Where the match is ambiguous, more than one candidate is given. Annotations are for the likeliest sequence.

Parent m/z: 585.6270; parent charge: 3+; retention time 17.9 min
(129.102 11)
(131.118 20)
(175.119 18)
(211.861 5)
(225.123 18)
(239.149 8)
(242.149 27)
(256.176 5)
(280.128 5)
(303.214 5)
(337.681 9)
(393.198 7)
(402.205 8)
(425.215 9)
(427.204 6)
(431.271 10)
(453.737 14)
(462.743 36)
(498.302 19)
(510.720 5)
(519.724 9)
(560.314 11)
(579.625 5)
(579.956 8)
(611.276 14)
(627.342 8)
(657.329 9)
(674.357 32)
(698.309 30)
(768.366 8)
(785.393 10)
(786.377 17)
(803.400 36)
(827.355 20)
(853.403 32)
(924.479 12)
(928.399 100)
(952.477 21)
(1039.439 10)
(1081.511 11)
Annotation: [(803.400, "y6"), (853.403, "b7"), (674.357, "y5"), (952.477, "b8"), (498.302, "b4"), (175.119, "y1"), (786.377, "y6-17"), (924.479, "a8"), (560.314, "y4"), (1081.511, "b9"), (785.393, "y6-18"), (431.271, "y3"), (657.329, "y5-17"), (337.681, "y5^2+"), (239.149, "b2-17"), (402.205, "y6^2+"), (579.956, "precursor-17^3+"), (627.342, "b5"), (393.198, "y6-18^2+"), (427.204, "b7^2+"), (579.625, "precursor-18^3+"), (303.214, "y2"), (256.176, "b2")]
First choice: VRELEN(-17.03)EVENEQKR
Reliability: fair, 75%
Alternative assignments: none close

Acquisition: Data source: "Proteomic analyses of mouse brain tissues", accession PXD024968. Sample species: Mus musculus. Enzyme used for proteolysis: trypsin. Precursors were fragmented using HCD; instrument: Q Exactive HF.